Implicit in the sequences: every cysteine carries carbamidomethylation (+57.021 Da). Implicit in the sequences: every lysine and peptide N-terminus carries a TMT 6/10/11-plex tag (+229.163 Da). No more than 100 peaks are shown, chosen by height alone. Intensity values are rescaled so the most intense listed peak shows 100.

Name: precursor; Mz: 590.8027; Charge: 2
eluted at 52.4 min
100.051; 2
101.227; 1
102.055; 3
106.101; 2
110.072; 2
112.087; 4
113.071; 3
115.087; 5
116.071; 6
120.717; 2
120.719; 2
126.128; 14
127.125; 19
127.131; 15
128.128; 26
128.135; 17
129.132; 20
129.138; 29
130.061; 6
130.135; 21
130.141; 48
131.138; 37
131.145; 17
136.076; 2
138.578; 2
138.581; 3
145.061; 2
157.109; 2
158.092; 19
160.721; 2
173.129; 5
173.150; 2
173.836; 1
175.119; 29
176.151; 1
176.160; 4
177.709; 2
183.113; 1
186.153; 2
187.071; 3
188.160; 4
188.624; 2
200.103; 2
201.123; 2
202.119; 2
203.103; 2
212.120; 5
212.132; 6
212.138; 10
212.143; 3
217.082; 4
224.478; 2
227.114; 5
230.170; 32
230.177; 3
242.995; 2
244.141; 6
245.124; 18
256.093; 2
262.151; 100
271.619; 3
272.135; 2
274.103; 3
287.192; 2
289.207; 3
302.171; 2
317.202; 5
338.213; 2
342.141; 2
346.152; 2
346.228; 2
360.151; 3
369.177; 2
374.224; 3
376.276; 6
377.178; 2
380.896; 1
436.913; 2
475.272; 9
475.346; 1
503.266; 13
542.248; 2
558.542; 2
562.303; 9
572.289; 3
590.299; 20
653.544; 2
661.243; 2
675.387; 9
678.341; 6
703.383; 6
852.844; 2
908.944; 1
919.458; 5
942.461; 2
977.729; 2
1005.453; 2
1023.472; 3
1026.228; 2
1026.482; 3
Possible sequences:
#1 SGESLTDSR, probability 0.99
Modified residues: only the fixed ones; Error: -2.2 ppm; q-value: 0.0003; Source protein: MYND-type zinc finger-containing chromatin reader Zmynd8 (Zmynd8, Q7KRS9); Species: Drosophila melanogaster; Observed mass: 1179.591 Da; Order not shown by the fragments: S4-L5
Fragment annotation:
y2	262.151
reporter	130.141
reporter	131.138
tag ion	230.170
reporter	129.138
y1	175.119
reporter	128.128
reporter	130.135
reporter	129.132
y1-NH3	158.092
reporter	127.125
y2-NH3	245.124
reporter	128.135
reporter	131.145
reporter	127.131
reporter	126.128
b3	503.266
a3	475.272
a5	675.387
b5	703.383
y2-H2O	244.141
y6	678.341
internal SL-CO	173.129
b7	919.458
b1	317.202
imm. R-NH3	112.087
internal ES	217.082
internal GE	187.071
internal GES	274.103
b2	374.224
b4-H2O	572.289
imm. E	102.055
a1	289.207
y3-NH3	360.151
internal SL	201.123
y1-H2O	157.109
y3	377.178
a2	346.228
internal GES-H2O	256.093
internal SLT	302.171
internal SL-H2O	183.113

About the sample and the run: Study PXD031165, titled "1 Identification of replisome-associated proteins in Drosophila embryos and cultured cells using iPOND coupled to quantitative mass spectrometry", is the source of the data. Biological source: Drosophila melanogaster. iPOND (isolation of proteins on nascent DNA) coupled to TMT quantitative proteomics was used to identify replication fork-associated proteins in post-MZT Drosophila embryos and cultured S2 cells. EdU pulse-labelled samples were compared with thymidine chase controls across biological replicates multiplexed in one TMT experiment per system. Experimental condition: material: whole embryos; time: 3-5 h after egg laying (post-MZT); extract: iPOND streptavidin pull-down of EdU-labelled nascent chromatin; multiplexed conditions: EdU pulse and thymidine chase replicates. Peptides were produced with trypsin as the protease. The spectra were recorded with HCD fragmentation.